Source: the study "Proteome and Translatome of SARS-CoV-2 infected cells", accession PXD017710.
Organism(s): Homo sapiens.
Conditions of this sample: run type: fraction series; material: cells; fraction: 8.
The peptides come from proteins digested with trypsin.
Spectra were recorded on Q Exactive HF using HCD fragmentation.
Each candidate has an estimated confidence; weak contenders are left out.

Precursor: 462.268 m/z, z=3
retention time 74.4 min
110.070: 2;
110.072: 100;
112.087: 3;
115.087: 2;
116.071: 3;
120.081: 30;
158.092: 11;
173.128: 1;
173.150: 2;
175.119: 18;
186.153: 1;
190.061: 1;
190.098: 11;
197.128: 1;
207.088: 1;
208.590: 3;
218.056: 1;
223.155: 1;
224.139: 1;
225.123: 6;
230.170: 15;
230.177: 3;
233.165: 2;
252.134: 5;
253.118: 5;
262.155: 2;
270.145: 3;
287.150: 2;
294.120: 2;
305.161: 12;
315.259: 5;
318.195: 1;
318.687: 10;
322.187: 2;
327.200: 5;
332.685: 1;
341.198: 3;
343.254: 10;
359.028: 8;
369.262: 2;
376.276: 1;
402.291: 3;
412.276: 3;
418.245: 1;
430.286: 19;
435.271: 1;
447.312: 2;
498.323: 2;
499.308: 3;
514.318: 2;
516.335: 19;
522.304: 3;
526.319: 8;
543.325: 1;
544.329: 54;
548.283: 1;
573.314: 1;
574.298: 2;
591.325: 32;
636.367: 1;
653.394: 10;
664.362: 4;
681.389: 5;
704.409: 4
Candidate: [+229.1629]-LSNHIS[-18.0106]SLFR, probability 0.85; or something else, probability 0.15
Molecular formula: C60[13C]4H102N17[15N]O16; Monoisotopic mass: 1383.7826 Da; Share of listed intensity explained: 81%; Bond coverage: 9 of 9; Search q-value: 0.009; Protein match: Glucose-6-phosphate 1-dehydrogenase (G6PD, P11413); Location: 183-192
Matched peaks: y1 = 175.119 | y2 = 322.187 | y3 = 435.271 | y4 = 522.304 | y5 = 591.325 | y6 = 704.409 | b1 = 343.254 | b2 = 430.286 | b3 = 544.329 | b4 = 681.389 | b4^2 = 341.198 | y1-17 = 158.092 | y2-17 = 305.161 | y3-17 = 418.245 | y5-18 = 573.314 | y5-17 = 574.298 | b2-18 = 412.276 | b3-18 = 526.319 | b4-17 = 664.362 | b4-17^2 = 332.685 | a1 = 315.259 | a2 = 402.291 | a3 = 516.335 | a4 = 653.394 | int(IS[-18.0106]S-18) = 252.134 | int(IS[-18.0106]S) = 270.145 | H immonium = 110.072 | R-17 immonium = 112.087 | F immonium = 120.081 | intact tag = 230.170